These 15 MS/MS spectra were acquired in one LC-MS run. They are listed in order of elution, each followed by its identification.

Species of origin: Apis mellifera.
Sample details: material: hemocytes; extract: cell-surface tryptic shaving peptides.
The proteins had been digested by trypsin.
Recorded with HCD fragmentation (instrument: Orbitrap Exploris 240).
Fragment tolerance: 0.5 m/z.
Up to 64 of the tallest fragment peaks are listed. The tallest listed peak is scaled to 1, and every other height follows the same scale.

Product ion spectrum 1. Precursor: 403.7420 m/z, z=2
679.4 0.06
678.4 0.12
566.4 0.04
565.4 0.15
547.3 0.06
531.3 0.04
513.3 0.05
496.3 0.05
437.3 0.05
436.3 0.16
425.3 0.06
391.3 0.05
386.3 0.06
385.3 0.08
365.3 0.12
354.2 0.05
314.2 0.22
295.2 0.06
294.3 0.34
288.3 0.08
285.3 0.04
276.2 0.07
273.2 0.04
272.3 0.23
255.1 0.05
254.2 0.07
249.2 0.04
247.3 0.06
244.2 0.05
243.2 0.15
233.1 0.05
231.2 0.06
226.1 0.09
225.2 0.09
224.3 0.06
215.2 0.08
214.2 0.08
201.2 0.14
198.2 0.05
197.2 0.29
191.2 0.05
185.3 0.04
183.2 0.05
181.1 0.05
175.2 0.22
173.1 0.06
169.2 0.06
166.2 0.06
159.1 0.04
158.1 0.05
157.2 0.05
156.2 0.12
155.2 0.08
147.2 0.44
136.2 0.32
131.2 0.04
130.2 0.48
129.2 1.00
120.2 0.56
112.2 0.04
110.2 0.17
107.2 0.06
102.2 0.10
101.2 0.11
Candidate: KIEAAFK
Assignment confidence: confident, 99%
Explained intensity: 47%; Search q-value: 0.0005
Annotated peaks: y1 at 147.2, y2 at 294.3, y3 at 365.3, y4 at 436.3, y5 at 565.4, y6 at 678.4, b5 at 513.3, y1-H2O at 129.2, y2-H2O at 276.2, y5-H2O at 547.3, b2-H2O at 224.3, b2-NH3 at 225.2, b3-NH3 at 354.2, b4-NH3 at 425.3, b5-NH3 at 496.3, a1 at 101.2, a2 at 214.2, imm(F) at 120.2, y4 isotope at 437.3, y5 isotope at 566.4, y6 isotope at 679.4

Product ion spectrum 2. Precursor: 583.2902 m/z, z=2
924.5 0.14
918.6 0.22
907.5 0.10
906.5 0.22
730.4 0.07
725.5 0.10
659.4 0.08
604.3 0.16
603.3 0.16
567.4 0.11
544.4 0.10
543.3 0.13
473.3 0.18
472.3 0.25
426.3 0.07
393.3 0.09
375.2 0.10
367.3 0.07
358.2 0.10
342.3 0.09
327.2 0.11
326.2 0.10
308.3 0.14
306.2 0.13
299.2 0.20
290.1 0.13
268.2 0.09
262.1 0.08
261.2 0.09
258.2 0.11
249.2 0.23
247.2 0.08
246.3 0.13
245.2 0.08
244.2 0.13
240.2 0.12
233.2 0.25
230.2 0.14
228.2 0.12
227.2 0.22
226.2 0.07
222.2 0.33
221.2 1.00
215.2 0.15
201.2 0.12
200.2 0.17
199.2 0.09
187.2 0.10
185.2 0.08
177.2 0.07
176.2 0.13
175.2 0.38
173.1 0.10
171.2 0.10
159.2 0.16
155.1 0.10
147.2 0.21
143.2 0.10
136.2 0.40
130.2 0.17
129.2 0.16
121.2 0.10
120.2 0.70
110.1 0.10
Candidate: TFSTADAPEVK
Assignment confidence: confident, 99%
Explained intensity: 32%; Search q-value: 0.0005
Annotated peaks: y1 at 147.2, y2 at 246.3, y3 at 375.2, y4 at 472.3, y5 at 543.3, b2 at 249.2, y1-H2O at 129.2, y1-NH3 at 130.2, y3-NH3 at 358.2, a2 at 221.2, a3 at 308.3, imm(F) at 120.2

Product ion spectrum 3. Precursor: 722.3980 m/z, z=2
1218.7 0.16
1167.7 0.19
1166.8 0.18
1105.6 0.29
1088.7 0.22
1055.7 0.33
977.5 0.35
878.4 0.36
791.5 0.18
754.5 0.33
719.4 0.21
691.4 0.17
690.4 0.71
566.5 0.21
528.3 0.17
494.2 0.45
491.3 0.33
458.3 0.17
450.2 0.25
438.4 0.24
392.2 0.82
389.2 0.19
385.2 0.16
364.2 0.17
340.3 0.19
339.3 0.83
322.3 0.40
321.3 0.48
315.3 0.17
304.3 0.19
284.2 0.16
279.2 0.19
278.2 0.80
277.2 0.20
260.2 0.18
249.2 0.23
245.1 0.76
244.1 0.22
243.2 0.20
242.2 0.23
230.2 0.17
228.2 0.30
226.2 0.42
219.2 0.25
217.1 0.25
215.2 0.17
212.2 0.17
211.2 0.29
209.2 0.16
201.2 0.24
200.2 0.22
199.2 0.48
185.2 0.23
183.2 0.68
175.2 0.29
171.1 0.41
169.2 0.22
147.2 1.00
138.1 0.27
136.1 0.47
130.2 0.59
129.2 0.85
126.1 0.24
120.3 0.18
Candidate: KPIQVSTPVSEMK
Assignment confidence: confident, 99%
Explained intensity: 40%; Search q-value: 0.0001
Annotated peaks: y1 at 147.2, y2 at 278.2, y4 at 494.2, y6 at 690.4, y7 at 791.5, y8 at 878.4, y9 at 977.5, y10 at 1105.6, y11 at 1218.7, b2 at 226.2, b3 at 339.3, b5 at 566.5, b7 at 754.5, y1-H2O at 129.2, y2-H2O at 260.2, y3-H2O at 389.2, b2-NH3 at 209.2, b3-H2O at 321.3, b4-NH3 at 450.2, y6 isotope at 691.4

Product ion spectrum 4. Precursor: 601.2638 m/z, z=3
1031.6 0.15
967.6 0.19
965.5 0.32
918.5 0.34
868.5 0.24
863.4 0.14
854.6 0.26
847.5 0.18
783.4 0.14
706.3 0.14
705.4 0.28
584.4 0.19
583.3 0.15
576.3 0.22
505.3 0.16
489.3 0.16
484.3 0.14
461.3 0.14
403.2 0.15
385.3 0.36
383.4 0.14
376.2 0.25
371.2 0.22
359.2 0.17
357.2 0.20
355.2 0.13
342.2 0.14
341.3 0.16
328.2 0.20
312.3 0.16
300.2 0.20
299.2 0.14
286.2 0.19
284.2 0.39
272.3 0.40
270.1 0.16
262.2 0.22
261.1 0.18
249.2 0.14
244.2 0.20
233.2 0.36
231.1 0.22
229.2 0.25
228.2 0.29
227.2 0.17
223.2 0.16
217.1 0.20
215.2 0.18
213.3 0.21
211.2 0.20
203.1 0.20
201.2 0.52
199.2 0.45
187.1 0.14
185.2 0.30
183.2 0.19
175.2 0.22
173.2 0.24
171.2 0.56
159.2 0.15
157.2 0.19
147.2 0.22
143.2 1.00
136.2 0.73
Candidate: GLDTEASYPYEAENDK
Assignment confidence: confident, 99%
Explained intensity: 31%; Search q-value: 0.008
Annotated peaks: y1 at 147.2, y2 at 262.2, y3 at 376.2, y4 at 505.3, y5 at 576.3, y6 at 705.4, y7 at 868.5, y8 at 965.5, b2 at 171.2, b3 at 286.2, y2-H2O at 244.2, a2 at 143.2, imm(Y) at 136.2, y6 isotope at 706.3

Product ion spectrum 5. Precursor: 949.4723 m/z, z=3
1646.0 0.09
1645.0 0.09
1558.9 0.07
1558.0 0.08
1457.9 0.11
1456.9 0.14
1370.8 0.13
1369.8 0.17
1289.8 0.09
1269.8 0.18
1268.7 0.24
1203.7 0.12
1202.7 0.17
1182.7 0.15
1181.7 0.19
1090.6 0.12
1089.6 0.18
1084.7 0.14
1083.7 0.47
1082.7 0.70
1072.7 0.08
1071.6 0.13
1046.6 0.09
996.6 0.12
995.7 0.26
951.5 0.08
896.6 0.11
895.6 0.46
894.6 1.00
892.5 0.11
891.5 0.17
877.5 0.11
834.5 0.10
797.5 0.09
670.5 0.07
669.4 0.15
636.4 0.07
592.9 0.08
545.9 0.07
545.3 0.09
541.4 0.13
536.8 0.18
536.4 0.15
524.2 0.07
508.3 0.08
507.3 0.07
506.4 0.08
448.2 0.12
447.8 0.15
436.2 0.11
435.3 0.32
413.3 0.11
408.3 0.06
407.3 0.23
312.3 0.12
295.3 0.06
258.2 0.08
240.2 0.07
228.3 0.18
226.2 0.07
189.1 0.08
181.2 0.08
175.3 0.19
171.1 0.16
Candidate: SPLHPTNSGPTLSTSTSVSTPQQQTHR
Assignment confidence: confident, 99%
Explained intensity: 77%; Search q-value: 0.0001
Annotated peaks: y1 at 175.3, y2 at 312.3, y3 at 413.3, y4 at 541.4, y5 at 669.4, y6 at 797.5, y7 at 894.6, y7(2+) at 447.8, y8 at 995.7, y9 at 1082.7, y10 at 1181.7, y11 at 1268.7, y12 at 1369.8, y13 at 1456.9, y14 at 1558.0, y15 at 1645.0, b4 at 435.3, b8 at 834.5, b9 at 891.5, b11(2+) at 545.3, b12 at 1202.7, b13 at 1289.8, y2-NH3 at 295.3, y7-NH3 at 877.5, b11-H2O at 1071.6, b13-H2O(2+) at 636.4, a4 at 407.3, b11 or b22(2+) at 1089.6, b4 isotope at 436.2, y5 isotope at 670.5, b9 isotope at 892.5, y7 isotope at 895.6, y8 isotope at 996.6, y9 isotope at 1083.7, y10 isotope at 1182.7, b12 isotope at 1203.7, y11 isotope at 1269.8, y12 isotope at 1370.8, y13 isotope at 1457.9, y14 isotope at 1558.9, y15 isotope at 1646.0

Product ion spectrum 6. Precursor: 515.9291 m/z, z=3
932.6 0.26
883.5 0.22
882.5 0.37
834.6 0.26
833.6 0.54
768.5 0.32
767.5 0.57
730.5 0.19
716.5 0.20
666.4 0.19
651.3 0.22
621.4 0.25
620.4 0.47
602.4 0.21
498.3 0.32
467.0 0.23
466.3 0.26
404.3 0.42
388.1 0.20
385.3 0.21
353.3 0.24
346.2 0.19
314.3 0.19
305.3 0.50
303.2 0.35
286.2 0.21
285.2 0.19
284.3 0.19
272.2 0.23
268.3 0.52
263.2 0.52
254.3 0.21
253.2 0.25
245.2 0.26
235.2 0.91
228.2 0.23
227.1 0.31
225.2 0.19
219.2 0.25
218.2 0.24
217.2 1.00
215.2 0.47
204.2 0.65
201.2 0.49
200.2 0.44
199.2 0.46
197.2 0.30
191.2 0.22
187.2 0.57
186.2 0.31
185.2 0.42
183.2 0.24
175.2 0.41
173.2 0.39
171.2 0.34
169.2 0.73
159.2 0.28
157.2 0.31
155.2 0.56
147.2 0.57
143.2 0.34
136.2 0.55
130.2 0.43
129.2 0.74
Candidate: FPGLLSHQESM(ox)VGK
Assignment confidence: confident, 99%
Explained intensity: 21%; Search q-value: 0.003
Annotated peaks: y1 at 147.2, y2 at 204.2, y3 at 303.2, y6 at 666.4, y8(2+) at 466.3, y12(2+) at 651.3, b2 at 245.2, y1-H2O at 129.2, y3-H2O at 285.2, y3-NH3 at 286.2, b3-H2O at 284.3, a2 at 217.2

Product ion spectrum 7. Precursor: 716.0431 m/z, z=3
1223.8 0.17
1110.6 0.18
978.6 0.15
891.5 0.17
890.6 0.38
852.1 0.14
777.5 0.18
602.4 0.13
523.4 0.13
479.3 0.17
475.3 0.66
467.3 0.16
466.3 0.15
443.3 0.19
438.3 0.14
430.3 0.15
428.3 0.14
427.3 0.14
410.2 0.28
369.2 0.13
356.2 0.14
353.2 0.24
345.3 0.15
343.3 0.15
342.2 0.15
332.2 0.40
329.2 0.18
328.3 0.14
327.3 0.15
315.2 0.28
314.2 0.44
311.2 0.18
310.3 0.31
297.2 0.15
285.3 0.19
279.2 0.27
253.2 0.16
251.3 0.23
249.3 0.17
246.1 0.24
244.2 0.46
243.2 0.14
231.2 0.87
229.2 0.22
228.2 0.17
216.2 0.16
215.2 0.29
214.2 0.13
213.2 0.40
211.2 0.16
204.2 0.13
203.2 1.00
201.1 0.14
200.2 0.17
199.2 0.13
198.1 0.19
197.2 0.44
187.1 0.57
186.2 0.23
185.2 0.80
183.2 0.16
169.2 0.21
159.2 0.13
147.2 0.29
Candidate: TETIVELHLDQHQQEVVK
Assignment confidence: probable, 90%
Explained intensity: 32%; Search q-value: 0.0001
Annotated peaks: y1 at 147.2, y2 at 246.1, y3 at 345.3, y5 at 602.4, y9 at 1110.6, y10 at 1223.8, b2 at 231.2, b3 at 332.2, y2-H2O at 228.2, y2-NH3 at 229.2, y3-H2O at 327.3, y8-NH3 at 978.6, b2-H2O at 213.2, b3-H2O at 314.2, b4-H2O at 427.3, a2 at 203.2

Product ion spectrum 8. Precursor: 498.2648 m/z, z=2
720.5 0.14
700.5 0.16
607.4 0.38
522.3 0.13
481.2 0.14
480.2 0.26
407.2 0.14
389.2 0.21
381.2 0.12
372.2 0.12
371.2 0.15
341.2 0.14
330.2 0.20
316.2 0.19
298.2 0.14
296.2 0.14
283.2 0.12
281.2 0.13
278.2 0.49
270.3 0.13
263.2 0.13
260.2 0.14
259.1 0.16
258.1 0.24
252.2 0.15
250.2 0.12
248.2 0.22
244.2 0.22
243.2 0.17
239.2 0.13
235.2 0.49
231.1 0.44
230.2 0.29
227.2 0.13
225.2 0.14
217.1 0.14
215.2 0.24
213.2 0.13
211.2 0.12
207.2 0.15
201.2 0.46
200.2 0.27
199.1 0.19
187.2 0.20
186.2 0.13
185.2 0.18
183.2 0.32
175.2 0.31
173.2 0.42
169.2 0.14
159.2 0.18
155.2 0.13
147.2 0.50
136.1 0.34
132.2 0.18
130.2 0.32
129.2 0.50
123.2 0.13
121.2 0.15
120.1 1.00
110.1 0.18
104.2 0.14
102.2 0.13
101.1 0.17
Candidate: QFLSLEMK
Assignment confidence: confident, 99%
Explained intensity: 31%; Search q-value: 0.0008
Annotated peaks: y1 at 147.2, y2 at 278.2, y3 at 407.2, y5 at 607.4, y6 at 720.5, b3 at 389.2, y1-H2O at 129.2, b2-H2O at 258.1, b3-H2O at 371.2, b6-H2O at 700.5, a1 at 101.1, a2 at 248.2, imm(M) at 104.2, imm(F) at 120.1

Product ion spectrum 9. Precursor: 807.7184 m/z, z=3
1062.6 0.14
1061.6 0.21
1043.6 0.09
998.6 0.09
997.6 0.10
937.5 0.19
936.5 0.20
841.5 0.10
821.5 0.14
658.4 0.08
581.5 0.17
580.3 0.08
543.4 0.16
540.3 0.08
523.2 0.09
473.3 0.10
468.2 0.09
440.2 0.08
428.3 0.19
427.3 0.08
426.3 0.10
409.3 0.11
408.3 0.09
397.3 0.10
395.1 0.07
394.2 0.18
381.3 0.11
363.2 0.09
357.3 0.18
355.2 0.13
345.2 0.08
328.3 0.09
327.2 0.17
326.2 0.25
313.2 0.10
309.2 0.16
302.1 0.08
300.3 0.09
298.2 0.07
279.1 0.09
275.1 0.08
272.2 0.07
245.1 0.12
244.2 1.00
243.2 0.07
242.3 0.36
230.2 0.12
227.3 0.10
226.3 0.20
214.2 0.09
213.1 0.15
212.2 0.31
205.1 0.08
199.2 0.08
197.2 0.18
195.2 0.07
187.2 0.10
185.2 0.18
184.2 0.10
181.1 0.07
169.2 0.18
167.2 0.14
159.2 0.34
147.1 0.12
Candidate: KTPVEM(ox)GTSNPNNVDYDWLPK
Assignment confidence: confident, 99%
Explained intensity: 42%; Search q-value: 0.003
Annotated peaks: y1 at 147.1, y2 at 244.2, y3 at 357.3, y4 at 543.4, y4(2+) at 272.2, y5 at 658.4, y6 at 821.5, y7 at 936.5, b2 at 230.2, b4 at 426.3, b10 at 1061.6, y2-H2O at 226.3, b2-H2O at 212.2, b3-H2O at 309.2, b4-H2O at 408.3, b4-NH3 at 409.3, b10-H2O at 1043.6, imm(W) at 159.2, b10 isotope at 1062.6

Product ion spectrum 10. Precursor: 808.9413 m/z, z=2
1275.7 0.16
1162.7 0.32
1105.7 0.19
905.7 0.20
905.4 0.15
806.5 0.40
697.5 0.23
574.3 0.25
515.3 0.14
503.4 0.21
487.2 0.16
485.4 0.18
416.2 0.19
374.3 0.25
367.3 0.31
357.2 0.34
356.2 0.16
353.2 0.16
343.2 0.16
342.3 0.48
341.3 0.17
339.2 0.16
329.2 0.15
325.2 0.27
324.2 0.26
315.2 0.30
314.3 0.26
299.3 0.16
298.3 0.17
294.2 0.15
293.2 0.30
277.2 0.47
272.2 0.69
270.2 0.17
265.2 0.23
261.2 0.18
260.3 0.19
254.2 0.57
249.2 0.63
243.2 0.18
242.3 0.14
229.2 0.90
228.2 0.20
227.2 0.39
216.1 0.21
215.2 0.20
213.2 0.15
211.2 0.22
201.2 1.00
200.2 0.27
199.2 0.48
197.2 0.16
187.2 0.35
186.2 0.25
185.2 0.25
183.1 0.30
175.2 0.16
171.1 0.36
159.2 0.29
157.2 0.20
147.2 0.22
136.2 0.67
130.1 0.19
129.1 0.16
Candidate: EVLLGSIVSTDENIK
Assignment confidence: confident, 99%
Explained intensity: 35%; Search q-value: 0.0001
Annotated peaks: y1 at 147.2, y2 at 260.3, y3 at 374.3, y4 at 503.4, y7 at 806.5, y8 at 905.7, y10 at 1105.7, y11 at 1162.7, y12 at 1275.7, b2 at 229.2, b3 at 342.3, y1-H2O at 129.1, y1-NH3 at 130.1, y2-H2O at 242.3, y2-NH3 at 243.2, y3-H2O at 356.2, y4-H2O at 485.4, b2-H2O at 211.2, b3-H2O at 324.2, a2 at 201.2, a3 at 314.3

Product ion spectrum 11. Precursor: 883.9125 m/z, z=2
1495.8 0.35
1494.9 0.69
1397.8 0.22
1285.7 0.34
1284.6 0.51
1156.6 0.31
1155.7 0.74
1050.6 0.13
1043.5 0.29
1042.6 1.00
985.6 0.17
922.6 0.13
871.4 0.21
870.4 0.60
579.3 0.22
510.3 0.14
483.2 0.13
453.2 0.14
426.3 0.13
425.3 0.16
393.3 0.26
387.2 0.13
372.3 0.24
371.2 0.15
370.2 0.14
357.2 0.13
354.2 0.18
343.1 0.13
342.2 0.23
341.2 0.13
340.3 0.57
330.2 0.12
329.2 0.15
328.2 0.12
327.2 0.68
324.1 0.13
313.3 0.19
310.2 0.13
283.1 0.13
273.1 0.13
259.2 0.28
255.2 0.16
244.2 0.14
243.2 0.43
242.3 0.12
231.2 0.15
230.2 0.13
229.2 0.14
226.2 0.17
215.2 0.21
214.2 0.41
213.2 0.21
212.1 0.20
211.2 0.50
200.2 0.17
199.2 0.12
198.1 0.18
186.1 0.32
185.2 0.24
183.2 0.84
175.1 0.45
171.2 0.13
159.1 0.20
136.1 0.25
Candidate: GSQPLELGDQYWSMR
Assignment confidence: confident, 99%
Explained intensity: 45%; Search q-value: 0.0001
Annotated peaks: y1 at 175.1, y3 at 393.3, y4 at 579.3, y6 at 870.4, y7 at 985.6, y8 at 1042.6, y9 at 1155.7, y10 at 1284.6, y11 at 1397.8, y12 at 1494.9, b3 at 273.1, b4 at 370.2, b5 at 483.2, b3-H2O at 255.2, a4 at 342.2, imm(Y) at 136.1, imm(W) at 159.1, y6 isotope at 871.4, y8 isotope at 1043.5, y9 isotope at 1156.6, y10 isotope at 1285.7, y12 isotope at 1495.8

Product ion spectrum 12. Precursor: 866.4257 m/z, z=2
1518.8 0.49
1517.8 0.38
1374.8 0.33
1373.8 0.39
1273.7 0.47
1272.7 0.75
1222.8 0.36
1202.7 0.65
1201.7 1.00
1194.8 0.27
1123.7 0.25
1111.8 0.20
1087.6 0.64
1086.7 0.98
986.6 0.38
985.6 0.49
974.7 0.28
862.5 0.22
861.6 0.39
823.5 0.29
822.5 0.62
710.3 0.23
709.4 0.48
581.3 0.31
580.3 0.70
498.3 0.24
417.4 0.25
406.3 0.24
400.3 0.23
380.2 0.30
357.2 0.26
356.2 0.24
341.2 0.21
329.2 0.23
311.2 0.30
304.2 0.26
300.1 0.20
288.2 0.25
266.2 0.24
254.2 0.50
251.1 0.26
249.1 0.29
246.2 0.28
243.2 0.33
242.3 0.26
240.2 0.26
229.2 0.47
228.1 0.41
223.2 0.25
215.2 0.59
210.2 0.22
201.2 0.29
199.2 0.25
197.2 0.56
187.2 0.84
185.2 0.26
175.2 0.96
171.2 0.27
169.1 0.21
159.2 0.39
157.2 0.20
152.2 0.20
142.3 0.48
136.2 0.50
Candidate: LTGSTADTYLEYIER
Assignment confidence: confident, 99%
Explained intensity: 58%; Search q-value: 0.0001
Annotated peaks: y1 at 175.2, y2 at 304.2, y3 at 417.4, y4 at 580.3, y5 at 709.4, y6 at 822.5, y7 at 985.6, y8 at 1086.7, y9 at 1201.7, y10 at 1272.7, y11 at 1373.8, y13 at 1517.8, b2 at 215.2, y1-H2O at 157.2, y3-NH3 at 400.3, b2-H2O at 197.2, b3-H2O at 254.2, b4-H2O at 341.2, a2 at 187.2, imm(Y) at 136.2, y4 isotope at 581.3, y5 isotope at 710.3, y6 isotope at 823.5, y7 isotope at 986.6, y8 isotope at 1087.6, y9 isotope at 1202.7, y10 isotope at 1273.7, y11 isotope at 1374.8

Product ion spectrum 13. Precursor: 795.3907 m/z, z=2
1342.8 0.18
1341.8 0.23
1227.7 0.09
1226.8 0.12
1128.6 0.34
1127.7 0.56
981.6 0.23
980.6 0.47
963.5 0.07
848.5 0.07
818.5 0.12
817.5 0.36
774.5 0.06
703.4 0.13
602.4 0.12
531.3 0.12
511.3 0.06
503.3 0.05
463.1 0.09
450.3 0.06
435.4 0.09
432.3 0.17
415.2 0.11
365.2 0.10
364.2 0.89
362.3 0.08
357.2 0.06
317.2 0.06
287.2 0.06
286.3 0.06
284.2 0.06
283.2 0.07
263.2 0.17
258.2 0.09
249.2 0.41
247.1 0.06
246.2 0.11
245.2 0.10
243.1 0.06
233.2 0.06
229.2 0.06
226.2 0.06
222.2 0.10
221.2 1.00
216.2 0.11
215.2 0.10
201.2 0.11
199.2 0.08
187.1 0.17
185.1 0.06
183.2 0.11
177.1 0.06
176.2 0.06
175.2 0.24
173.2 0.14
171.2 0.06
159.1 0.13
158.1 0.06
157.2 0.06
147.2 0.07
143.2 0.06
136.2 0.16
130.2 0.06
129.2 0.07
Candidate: TFDVFYNTAVWAR
Assignment confidence: confident, 99%
Explained intensity: 70%; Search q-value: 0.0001
Annotated peaks: y1 at 175.2, y2 at 246.2, y3 at 432.3, y4 at 531.3, y5 at 602.4, y6 at 703.4, y7 at 817.5, y8 at 980.6, y9 at 1127.7, y10 at 1226.8, y11 at 1341.8, b2 at 249.2, b3 at 364.2, y1-H2O at 157.2, y2-NH3 at 229.2, y3-NH3 at 415.2, y8-NH3 at 963.5, a2 at 221.2, a4 at 435.4, imm(Y) at 136.2, imm(W) at 159.1, b3 isotope at 365.2, y7 isotope at 818.5, y8 isotope at 981.6, y9 isotope at 1128.6, y10 isotope at 1227.7, y11 isotope at 1342.8

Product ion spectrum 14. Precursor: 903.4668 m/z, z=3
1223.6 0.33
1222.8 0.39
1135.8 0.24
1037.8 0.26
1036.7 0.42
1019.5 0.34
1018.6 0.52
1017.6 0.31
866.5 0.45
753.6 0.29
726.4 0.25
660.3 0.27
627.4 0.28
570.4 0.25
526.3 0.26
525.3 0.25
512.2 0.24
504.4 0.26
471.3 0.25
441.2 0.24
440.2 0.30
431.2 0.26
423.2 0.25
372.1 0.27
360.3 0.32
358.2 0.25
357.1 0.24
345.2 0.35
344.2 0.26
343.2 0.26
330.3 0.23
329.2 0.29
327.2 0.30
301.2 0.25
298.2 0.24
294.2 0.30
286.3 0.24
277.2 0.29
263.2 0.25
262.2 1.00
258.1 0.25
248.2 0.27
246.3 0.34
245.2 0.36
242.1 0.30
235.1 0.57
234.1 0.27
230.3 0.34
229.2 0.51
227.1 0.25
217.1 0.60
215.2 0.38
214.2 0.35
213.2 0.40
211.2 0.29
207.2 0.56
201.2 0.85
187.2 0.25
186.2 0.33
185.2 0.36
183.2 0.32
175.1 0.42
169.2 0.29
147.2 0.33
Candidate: FNVNEQMYLYALSVAVIHRPDTK
Assignment confidence: probable, 90%
Explained intensity: 23%; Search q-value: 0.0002
Annotated peaks: y1 at 147.2, y2 at 248.2, y6 at 753.6, y7 at 866.5, y9 at 1036.7, y10 at 1135.8, y11 at 1222.8, b2 at 262.2, b9(2+) at 570.4, b2-NH3 at 245.2, b3-H2O at 343.2, y9 isotope at 1037.8, y11 isotope at 1223.6

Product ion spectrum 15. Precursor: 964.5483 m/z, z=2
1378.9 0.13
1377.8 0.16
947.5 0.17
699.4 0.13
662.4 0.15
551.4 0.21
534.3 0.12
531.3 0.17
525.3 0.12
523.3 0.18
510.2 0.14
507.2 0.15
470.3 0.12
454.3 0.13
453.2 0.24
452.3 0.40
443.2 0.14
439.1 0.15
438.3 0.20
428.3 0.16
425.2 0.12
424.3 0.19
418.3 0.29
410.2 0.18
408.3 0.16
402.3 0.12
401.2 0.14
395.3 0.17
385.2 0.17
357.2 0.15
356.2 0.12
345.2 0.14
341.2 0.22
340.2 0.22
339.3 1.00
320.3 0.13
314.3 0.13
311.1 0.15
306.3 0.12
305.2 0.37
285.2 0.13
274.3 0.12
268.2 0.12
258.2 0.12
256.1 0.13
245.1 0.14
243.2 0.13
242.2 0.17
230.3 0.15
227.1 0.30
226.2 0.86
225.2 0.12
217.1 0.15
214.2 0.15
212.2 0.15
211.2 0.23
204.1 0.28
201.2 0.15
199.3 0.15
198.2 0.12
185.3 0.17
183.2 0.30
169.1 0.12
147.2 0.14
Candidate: LPQLVSLSNSLNMILTGK
Assignment confidence: confident, 99%
Explained intensity: 34%; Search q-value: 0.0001
Annotated peaks: y1 at 147.2, y2 at 204.1, y3 at 305.2, y4 at 418.3, y5 at 531.3, y6 at 662.4, y13 at 1377.8, b2 at 211.2, b3 at 339.3, b4 at 452.3, b5 at 551.4, b5-NH3 at 534.3, a2 at 183.2, a4 at 424.3, y13 isotope at 1378.9